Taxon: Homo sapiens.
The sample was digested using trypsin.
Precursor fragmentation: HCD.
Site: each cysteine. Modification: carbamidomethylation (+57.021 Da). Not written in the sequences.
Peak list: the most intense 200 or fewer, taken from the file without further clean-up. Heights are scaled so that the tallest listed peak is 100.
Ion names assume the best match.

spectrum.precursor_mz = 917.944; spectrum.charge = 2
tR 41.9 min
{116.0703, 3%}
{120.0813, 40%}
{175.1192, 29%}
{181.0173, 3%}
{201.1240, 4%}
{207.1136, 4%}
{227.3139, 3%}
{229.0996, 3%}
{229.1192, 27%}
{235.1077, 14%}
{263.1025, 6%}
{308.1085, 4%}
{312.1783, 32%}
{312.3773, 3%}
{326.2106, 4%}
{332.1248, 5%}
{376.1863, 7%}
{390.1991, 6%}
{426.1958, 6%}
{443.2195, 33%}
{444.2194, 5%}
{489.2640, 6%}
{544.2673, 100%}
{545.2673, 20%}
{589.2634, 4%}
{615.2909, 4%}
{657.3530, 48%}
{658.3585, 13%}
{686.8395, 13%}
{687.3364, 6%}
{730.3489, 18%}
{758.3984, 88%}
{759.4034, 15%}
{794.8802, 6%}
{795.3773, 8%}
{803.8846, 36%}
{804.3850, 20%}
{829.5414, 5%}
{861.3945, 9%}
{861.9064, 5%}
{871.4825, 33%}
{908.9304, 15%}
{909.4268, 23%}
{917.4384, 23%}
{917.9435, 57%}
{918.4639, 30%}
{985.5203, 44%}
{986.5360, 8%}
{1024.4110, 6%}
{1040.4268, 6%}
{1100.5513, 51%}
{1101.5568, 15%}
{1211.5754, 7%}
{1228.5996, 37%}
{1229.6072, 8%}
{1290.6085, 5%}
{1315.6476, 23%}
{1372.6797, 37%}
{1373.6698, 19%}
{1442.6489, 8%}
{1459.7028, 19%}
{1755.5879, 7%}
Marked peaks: [(175.1192, "y1 +R"), (312.1783, "y2 +H"), (443.2195, "y3 +M"), (544.2673, "y4 +T"), (657.3530, "y5 +I"), (758.3984, "y6 +T"), (871.4825, "y7 +L"), (985.5203, "y8 +N"), (1100.5513, "y9 +D"), (1228.5996, "y10 +Q"), (1315.6476, "y11 +S"), (1372.6797, "y12 +G"), (686.8395, "y12^2+"), (1459.7028, "y13 +S"), (730.3489, "y13^2+"), (803.8846, "y14^2+ +F"), (861.3945, "y15^2+ +D"), (229.1192, "b2 +ID"), (376.1863, "b3 +F"), (426.1958, "y3-NH3"), (1211.5754, "y10-NH3"), (1442.6489, "y13-NH3"), (794.8802, "y14-H2O^2+"), (795.3773, "y14-NH3^2+"), (589.2634, "b6-H2O"), (201.1240, "a2"), (908.9304, "prec-H2O^2+"), (909.4268, "prec-NH3^2+"), (917.9435, "prec^2+"), (207.1136, "int(FS-CO)"), (235.1077, "int(FS)"), (263.1025, "int(DF)"), (120.0813, "imm. F"), (444.2194, "y3 isotope"), (545.2673, "y4 isotope"), (658.3585, "y5 isotope"), (687.3364, "y12^2+ isotope"), (759.4034, "y6 isotope"), (804.3850, "y14^2+ isotope"), (1101.5568, "y9 isotope"), (1229.6072, "y10 isotope")]
Sequence: IDFSGSQDNLTITMHR 99%
PTMs: none | Formula: C77H123N23O27S | Matched intensity: 86% | Backbone bonds with an ion: 15 of 15 | Protein: T-cell antigen CD7 (CD7, P09564) | Residues whose order the peaks leave open: none